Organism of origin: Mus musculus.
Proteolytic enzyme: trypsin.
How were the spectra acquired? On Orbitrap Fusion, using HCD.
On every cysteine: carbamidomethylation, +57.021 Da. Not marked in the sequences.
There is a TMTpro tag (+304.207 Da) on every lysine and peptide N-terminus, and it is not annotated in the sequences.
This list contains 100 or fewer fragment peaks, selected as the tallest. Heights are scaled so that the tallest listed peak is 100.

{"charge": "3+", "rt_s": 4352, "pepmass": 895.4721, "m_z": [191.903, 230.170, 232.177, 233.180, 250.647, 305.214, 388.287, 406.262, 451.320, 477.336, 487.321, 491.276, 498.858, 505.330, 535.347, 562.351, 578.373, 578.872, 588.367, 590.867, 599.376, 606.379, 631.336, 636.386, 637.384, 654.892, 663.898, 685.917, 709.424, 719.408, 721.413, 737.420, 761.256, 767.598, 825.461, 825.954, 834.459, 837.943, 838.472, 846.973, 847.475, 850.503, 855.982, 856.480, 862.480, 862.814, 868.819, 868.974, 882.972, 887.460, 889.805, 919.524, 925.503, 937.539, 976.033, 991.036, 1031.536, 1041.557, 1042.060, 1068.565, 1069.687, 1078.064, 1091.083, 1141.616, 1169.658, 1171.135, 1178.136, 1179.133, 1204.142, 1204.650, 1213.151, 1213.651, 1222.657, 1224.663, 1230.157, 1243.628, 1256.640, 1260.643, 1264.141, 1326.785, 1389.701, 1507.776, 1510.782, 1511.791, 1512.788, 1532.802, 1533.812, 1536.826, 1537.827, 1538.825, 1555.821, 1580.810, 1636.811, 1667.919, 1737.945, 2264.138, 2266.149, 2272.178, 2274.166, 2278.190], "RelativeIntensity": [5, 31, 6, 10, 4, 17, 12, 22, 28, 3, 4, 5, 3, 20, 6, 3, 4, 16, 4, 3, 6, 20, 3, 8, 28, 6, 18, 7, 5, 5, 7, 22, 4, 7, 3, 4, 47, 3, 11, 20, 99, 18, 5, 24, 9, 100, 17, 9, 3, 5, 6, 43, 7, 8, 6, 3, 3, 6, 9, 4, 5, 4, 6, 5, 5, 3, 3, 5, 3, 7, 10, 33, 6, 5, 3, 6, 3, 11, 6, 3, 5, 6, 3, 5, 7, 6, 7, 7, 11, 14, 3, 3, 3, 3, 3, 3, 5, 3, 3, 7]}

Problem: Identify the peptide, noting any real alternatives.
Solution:
- TVTMIS[+79.9663]PEDEQKGEK - 0.99

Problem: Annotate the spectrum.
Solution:
| m/z | ion |
|---|---|
| 305.214 | whole tag |
| 406.262 | b1 |
| 451.320 | y1 |
| 477.336 | a2 |
| 487.321 | b2-H2O |
| 505.330 | b2 |
| 535.347 | y4²⁺ |
| 562.351 | y2-H2O |
| 588.367 | b3-H2O |
| 590.867 | y5-NH3²⁺ |
| 599.376 | y5²⁺ |
| 606.379 | b3 |
| 637.384 | y3 |
| 654.892 | y6-H2O²⁺ |
| 663.898 | y6²⁺ |
| 709.424 | a4 |
| 719.408 | b4-H2O |
| 721.413 | y7²⁺ |
| 737.420 | b4 |
| 825.461 | y9-H2O²⁺ |
| 834.459 | y9²⁺ |
| 850.503 | b5 |
| 862.814 | p-H3PO4³⁺ |
| 868.974 | y10-H3PO4²⁺ |
| 889.805 | p-NH3³⁺ |
| 919.524 | b6-H3PO4 |
| 925.503 | y11-H3PO4²⁺ |
| 991.036 | y12-H3PO4²⁺ |
| 1031.536 | int(PEDEQK) |
| 1041.557 | y13-H3PO4²⁺ |
| 1042.060 | y13-H3PO4²⁺ M+1 |
| 1068.565 | b14-H3PO4²⁺ |
| 1069.687 | y4 |
| 1091.083 | y14-H3PO4²⁺ |
| 1260.643 | b9-H3PO4 |
| 1326.785 | y6 |
| 1389.701 | b10-H3PO4 |
| 1667.919 | y9 |

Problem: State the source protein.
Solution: Uncharacterized protein KIAA0513 (Kiaa0513, Q8R0A7), residues 270 to 284; the same sequence is also encoded elsewhere (other genes: 1).

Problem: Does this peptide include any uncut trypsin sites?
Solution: 1, namely after K12.

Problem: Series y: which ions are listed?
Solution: y1, y3, y4, y5, y6, y7 and y9.

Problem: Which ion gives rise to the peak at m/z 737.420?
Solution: m/z 737.420 represents b4, namely the first 4 residues (TVTM), charge 1+.